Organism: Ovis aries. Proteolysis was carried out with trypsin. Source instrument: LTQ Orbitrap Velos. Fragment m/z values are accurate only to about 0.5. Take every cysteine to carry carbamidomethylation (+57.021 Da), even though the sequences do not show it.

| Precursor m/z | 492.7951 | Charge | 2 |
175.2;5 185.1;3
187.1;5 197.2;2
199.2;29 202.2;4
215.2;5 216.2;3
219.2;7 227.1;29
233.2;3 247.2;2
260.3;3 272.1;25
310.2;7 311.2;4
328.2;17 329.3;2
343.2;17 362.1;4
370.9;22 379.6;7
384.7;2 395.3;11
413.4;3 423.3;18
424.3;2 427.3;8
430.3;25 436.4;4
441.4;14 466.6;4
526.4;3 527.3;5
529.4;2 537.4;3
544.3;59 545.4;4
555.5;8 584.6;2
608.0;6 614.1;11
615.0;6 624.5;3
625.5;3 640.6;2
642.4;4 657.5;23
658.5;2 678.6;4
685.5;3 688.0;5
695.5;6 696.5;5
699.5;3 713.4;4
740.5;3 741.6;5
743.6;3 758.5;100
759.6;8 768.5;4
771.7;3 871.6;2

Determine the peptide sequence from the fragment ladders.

The neutral mass of the precursor (m/z 492.7951, 2+) is 983.576 Da.

y ions read from the C-terminal end; the starting point is water plus a proton (19.018):
y1 175.2: +156.2 = R
y2 272.1: +96.9 = P
y3 343.2: +71.1 = A
y4 430.3: +87.1 = S
y5 544.3: +114.0 = N
y6 657.5: +113.2 = L/I
y7 758.5: +101.0 = T
y8 871.6: +113.1 = L/I
MH+ minus the last y ion: 113.0 = L/I

b ladder (N-terminus first), start = proton (1.007):
b2 227.1: +226.1 = perhaps E + P, or L/I + L/I (order unknown)
b3 328.2: +101.1 = T
b4 441.4: +113.2 = L/I
b5 555.5: +114.1 = N
b6 642.4: +86.9 = S
b7 713.4: +71.0 = A
From the end of the b ladder to the whole peptide (MH+, less water): 253.2 = perhaps P + R (order unknown)

The matched sequence, LLTLNSAPR, has a theoretical mass of 983.576 Da. Caveat: nothing in these steps tells L from I.

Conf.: 0.99
Peak labels:
175.2: y1
199.2: a2
227.1: b2
272.1: y2
310.2: b3-H2O
328.2: b3
343.2: y3
370.9: y7-H2O++
423.3: b4-H2O
424.3: b4-H2O iso1
427.3: y8-H2O++
430.3: y4
441.4: b4
526.4: y5-H2O
537.4: b5-H2O
544.3: y5
545.4: y5 iso1
555.5: b5
642.4: b6
657.5: y6
658.5: y6 iso1
695.5: b7-H2O
713.4: b7
740.5: y7-H2O
758.5: y7
759.6: y7 iso1
871.6: y8